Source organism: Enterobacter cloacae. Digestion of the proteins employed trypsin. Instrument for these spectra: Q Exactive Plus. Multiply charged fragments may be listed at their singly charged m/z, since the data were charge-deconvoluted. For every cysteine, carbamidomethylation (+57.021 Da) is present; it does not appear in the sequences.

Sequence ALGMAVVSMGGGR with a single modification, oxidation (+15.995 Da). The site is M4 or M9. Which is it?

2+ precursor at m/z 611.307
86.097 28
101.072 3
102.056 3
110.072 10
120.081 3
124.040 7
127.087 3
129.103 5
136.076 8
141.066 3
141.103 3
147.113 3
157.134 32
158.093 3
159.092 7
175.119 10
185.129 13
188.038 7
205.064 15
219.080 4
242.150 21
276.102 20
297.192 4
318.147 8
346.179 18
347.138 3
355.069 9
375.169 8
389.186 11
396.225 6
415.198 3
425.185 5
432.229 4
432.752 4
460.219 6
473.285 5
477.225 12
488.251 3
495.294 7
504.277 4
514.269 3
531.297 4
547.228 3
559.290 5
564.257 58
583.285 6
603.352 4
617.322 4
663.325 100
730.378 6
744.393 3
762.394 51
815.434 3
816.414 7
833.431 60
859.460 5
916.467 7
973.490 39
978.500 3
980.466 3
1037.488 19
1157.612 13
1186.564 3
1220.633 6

The signal assigned to y6 at 564.257, y7 at 663.325 and y9 at 833.431 is compatible with M4 and not with M9. Site = M4; peptide = ALGM[+15.9949]AVVSMGGGR.

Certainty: 99%
Labelled peaks: 175.119 (y1); 477.225 (y5); 564.257 (y6); 663.325 (y7); 762.394 (y8); 833.431 (y9); 980.466 (y10); 1037.488 (y11); 185.129 (b2); 242.150 (b3); 389.186 (b4); 460.219 (b5); 559.290 (b6); 158.093 (y1-NH3); 547.228 (y6-NH3); 916.467 (y10-CH4SO); 973.490 (y11-CH4SO); 396.225 (b5-CH4SO); 495.294 (b6-CH4SO); 157.134 (a2); 432.229 (a5); 531.297 (a6); 205.064 (GM[+15.9949] internal); 219.080 (M[+15.9949]A internal); 276.102 (GM[+15.9949]A internal); 318.147 (LGM[+15.9949] internal); 375.169 (GM[+15.9949]AV internal); 86.097 (imm(L/I))